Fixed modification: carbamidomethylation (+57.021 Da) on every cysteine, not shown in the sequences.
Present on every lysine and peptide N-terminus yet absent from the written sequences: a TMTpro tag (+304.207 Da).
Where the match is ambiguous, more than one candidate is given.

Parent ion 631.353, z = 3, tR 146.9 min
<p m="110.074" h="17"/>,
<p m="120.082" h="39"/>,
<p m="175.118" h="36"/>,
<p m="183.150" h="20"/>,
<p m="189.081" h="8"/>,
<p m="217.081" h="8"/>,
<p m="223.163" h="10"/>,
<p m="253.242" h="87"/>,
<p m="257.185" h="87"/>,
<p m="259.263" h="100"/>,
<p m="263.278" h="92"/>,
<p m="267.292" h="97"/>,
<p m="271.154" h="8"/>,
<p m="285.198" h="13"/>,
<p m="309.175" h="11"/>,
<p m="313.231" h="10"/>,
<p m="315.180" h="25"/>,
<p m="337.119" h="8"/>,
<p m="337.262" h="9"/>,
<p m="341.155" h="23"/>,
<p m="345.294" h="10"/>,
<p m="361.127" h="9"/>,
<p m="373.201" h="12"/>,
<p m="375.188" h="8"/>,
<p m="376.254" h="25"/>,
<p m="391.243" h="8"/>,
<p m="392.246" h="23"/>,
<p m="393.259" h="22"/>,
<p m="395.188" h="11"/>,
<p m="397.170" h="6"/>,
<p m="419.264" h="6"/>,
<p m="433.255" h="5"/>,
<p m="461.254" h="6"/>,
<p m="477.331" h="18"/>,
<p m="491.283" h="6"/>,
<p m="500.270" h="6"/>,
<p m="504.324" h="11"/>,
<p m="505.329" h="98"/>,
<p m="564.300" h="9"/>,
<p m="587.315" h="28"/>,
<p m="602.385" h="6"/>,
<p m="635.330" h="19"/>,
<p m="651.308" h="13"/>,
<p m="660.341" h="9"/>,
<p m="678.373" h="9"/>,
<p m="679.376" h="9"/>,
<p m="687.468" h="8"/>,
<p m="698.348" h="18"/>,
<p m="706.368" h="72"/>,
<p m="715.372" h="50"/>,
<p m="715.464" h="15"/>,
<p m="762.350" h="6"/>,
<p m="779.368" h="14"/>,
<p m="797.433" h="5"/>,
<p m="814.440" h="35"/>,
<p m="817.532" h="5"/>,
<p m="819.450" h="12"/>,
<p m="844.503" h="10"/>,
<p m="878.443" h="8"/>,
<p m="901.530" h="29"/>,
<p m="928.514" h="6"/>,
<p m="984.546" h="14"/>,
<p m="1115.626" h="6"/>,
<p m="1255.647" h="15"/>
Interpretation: SIPLEGLVQSELM(+15.99)R (0.99)
Elemental formula: C76[13C]7H143N19[15N]2O26S
Monoisotopic mass: 1891.0409 Da
Bond coverage: 10 of 13
Protein match: Phenylalanine--tRNA ligase alpha subunit (Farsa, G3HCX7)
Organism: Cricetulus griseus
Fragment annotation: y1 (175.118) | b1 (392.246) | a2 (477.331) | b2 (505.329) | y5-CH4SO (587.315) | b3 (602.385) | y5 (651.308) | a4 (687.468) | y6-CH4SO (715.372) | b4 (715.464) | y6-NH3 (762.350) | y6 (779.368) | y7-CH4SO (814.440) | b5 (844.503) | y7 (878.443) | b6 (901.530) | y9-CH4SO (984.546)

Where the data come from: The specimen is from Cricetulus griseus. The sample: run type: fraction series; strain: CHO-K1 GS; material: cells; extract: tryptic peptides, high pH reversed-phase fraction; fraction: fraction 3. Proteins were digested with trypsin. Acquisition instrument: timsTOF Pro.